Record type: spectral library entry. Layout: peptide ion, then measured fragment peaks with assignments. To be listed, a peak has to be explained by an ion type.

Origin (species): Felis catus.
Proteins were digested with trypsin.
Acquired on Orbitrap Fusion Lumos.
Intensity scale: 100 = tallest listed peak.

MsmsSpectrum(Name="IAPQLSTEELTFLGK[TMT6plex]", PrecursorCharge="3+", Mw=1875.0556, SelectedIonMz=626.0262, msms={102.055: (3, "imm E"), 120.080: (35, "imm F"), 157.133: (3, "a2"), 185.127: (3, "b2"), 221.128: (8, "internal TF-CO"), 226.118: (14, "internal PQ"), 230.170: (12, "tag ion"), 249.123: (2, "internal TF"), 339.202: (7, "internal PQL"), 376.275: (15, "y1"), 410.239: (3, "b4"), 426.232: (4, "internal PQLS"), 433.297: (100, "y2"), 491.248: (8, "internal ELTF"), 523.322: (3, "b5"), 546.380: (39, "y3"), 656.326: (3, "internal PQLSTE"), 693.449: (16, "y4"), 694.374: (4, "b7-NH3"), 794.496: (9, "y5"), 969.485: (5, "b9"), 1165.608: (5, "b11-H2O")})
How sure: firm

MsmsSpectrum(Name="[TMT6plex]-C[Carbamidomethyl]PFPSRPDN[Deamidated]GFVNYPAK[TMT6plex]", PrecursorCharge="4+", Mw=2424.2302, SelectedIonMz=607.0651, msms={120.081: (17, "imm F"), 136.075: (71, "imm Y"), 230.170: (45, "tag ion"), 272.687: (42, "y3²⁺"), 376.276: (61, "y1"), 390.200: (13, "b1"), 447.313: (47, "y2"), 544.366: (100, "y3"), 593.797: (43, "b8²⁺"), 602.803: (14, "p-NH3⁴⁺"), 651.311: (52, "b9²⁺"), 679.823: (25, "b10²⁺"), 753.355: (71, "b11²⁺"), 802.890: (32, "b12²⁺"), 859.911: (77, "b13²⁺")})
How sure: firm